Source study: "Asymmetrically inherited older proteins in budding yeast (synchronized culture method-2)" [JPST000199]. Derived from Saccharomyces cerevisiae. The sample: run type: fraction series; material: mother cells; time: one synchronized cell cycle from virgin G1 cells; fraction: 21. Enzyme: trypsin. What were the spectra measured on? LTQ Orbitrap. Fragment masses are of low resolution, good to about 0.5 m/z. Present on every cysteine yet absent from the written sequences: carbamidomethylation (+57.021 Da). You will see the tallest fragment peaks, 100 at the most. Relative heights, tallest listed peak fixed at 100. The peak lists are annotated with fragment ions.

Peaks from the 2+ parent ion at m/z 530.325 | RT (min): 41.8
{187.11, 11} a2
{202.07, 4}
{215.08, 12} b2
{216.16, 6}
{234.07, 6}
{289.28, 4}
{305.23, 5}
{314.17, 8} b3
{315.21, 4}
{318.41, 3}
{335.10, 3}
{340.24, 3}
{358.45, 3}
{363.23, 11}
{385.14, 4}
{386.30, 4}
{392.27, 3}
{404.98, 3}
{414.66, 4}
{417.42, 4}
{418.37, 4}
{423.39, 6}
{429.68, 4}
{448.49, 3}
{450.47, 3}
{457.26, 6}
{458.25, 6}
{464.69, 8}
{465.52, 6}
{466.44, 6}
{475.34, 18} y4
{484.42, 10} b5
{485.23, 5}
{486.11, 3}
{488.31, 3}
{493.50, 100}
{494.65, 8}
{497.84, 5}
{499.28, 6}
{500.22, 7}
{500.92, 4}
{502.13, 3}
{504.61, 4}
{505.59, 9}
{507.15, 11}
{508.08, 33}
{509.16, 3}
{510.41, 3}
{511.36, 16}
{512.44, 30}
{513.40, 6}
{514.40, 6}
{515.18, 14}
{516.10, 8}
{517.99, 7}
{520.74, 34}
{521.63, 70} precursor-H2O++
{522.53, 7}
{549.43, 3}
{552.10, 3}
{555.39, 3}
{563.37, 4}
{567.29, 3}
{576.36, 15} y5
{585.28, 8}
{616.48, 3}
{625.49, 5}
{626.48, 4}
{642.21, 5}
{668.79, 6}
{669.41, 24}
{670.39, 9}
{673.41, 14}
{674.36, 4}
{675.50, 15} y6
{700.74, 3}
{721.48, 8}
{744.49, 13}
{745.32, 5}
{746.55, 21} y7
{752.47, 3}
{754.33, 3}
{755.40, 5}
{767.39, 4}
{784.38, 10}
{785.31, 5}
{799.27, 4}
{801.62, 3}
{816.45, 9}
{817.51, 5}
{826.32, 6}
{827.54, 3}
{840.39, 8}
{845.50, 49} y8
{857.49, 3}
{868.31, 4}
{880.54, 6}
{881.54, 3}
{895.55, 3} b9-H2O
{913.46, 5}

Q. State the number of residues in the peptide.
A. 10 residues.

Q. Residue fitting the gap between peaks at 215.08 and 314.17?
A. The gap is 99.09, which matches valine (V), residue mass 99.07.

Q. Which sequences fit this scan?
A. TIVAVTTVQK
Assignment confidence: 0.99

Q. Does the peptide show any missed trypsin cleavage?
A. No.

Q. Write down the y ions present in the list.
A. y4, y5, y6, y7 and y8.

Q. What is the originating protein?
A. Oxysterol-binding protein homolog 2 (OSH2, Q12451), residues 854 to 863.

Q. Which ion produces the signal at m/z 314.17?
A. Peak m/z 314.17 -> b3: the first 3 residues (TIV), charge 1+.